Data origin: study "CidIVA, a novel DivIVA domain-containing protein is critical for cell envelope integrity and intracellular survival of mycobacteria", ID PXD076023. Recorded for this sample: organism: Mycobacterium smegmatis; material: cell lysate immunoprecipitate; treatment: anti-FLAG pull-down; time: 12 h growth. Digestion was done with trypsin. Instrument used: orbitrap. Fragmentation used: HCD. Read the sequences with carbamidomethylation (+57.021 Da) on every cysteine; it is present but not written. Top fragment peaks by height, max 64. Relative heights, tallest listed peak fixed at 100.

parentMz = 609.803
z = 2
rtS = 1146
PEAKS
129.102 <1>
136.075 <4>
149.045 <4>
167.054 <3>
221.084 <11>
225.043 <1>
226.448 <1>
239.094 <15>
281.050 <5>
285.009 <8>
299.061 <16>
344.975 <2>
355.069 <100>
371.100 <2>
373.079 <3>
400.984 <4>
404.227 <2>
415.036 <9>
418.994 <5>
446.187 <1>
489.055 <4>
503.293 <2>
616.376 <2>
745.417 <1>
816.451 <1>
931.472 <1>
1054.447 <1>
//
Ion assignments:
* 404.227 = y4
* 503.293 = y5
* 616.376 = y6
* 745.417 = y7
* 816.451 = y8
* 931.472 = y9
Candidates, best first: {"ASEDAELVGATR": 0.90}
Modified residues: none
Share of listed intensity explained: 4%
Bond coverage: 6 of 11
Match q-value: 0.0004
Residues the ladder does not order: A1-E3, G9-R12